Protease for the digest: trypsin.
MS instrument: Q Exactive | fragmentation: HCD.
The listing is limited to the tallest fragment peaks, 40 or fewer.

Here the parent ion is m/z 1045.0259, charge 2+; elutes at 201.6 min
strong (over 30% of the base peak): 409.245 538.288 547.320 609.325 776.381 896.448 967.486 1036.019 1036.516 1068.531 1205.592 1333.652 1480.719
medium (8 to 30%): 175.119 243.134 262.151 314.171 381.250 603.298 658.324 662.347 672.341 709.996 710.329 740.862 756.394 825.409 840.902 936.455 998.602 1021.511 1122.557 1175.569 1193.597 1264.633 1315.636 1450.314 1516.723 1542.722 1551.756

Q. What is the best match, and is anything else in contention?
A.
1. (-17.03)-QLALEAFQHTAAYDTAISR [0.99]

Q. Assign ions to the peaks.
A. 175.12 y1 +R; 262.15 y2 +S; 547.32 y5 +TAI; 662.35 y6 +D; 825.41 y7 +Y; 896.45 y8 +A; 967.49 y9 +A; 1068.53 y10 +T; 1205.59 y11 +H; 603.30 y11(2+); 1333.65 y12 +Q; 1480.72 y13 +F; 740.86 y13(2+); 1551.76 y14 +A; 776.38 y14(2+); 840.90 y15(2+) +E; 409.25 b4; 538.29 b5 +E; 609.33 b6 +A; 756.39 b7 +F; 1021.51 b9 +QH; 1122.56 b10 +T; 1193.60 b11 +A; 1264.63 b12 +A; 1542.72 b14 +YD; 1315.64 y12-H2O; 658.32 y12-H2O(2+); 381.25 a4; 1036.02 p-H2O(2+); 1036.52 p-NH3(2+); 243.13 int. LE; 314.17 int. ALE

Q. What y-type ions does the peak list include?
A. y1, y2, y5, y6, y7, y8, y9, y10, y11, y12, y13, y14 and y15.

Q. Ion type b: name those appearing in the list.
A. b4, b5, b6, b7, b9, b10, b11, b12 and b14.